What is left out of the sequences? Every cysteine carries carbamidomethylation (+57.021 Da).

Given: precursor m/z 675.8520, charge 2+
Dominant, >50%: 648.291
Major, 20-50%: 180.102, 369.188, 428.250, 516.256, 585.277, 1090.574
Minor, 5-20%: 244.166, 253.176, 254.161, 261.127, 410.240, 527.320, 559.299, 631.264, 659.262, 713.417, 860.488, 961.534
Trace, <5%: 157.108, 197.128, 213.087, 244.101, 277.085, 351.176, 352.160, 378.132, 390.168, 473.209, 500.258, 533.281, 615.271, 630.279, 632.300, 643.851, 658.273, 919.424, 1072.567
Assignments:
ion	m/z
b2-CH4SO	197.128
y2	244.166
b2	261.127
internal M(ox)ET	378.132
b3	390.168
y4-H2O	410.240
y4	428.250
b4-H2O	473.209
y5	527.320
precursor-CH4SO 2+	643.851
y7	713.417
y8	860.488
y9	961.534
y10-H2O	1072.567
y10	1090.574
Best candidate: IM(ox)ETFSVVPSPK - 99%
Mods: oxidation on M2
Precursor error: -0.5 ppm
Intensity explained: 30%
Backbone bonds with an ion: 7 of 11
Precursor neutral mass: 1349.689 Da

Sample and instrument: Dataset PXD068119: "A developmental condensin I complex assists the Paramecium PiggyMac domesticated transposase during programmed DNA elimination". Origin (species): Paramecium tetraurelia. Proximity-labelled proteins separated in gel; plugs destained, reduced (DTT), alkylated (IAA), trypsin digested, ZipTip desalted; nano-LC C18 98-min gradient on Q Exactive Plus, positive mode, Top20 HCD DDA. Digestion protease: trypsin.